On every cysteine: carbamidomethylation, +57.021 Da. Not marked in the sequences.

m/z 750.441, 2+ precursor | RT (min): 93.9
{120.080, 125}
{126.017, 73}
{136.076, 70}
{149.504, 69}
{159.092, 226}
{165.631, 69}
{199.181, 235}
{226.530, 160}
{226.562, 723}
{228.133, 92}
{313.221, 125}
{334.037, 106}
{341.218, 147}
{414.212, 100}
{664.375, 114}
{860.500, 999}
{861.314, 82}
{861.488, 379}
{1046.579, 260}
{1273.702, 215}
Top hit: ILGGLWPVYGGIVR, 90%
Explained intensity: 59% | Bonds covered: 5 of 13 | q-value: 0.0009 | From protein: ABC transporter domain-containing protein (FOMPIDRAFT_1030989, S8E2Q7) | Location: 507-520 | Precursor neutral mass: 1498.867 Da | Order not shown by the fragments: P7-V8, Y9-R14
Explained peaks:
136.076 → imm. Y
159.092 → imm. W
199.181 → a2
228.133 → int LGG
313.221 → a4
341.218 → b4
414.212 → int GGLW
664.375 → y6
860.500 → y8
1046.579 → y9
1273.702 → y12

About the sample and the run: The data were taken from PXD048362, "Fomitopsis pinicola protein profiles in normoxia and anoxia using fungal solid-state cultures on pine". Sample organism: Fomitopsis pinicola. Enzyme: trypsin. Analysis was carried out on Orbitrap Exploris 480.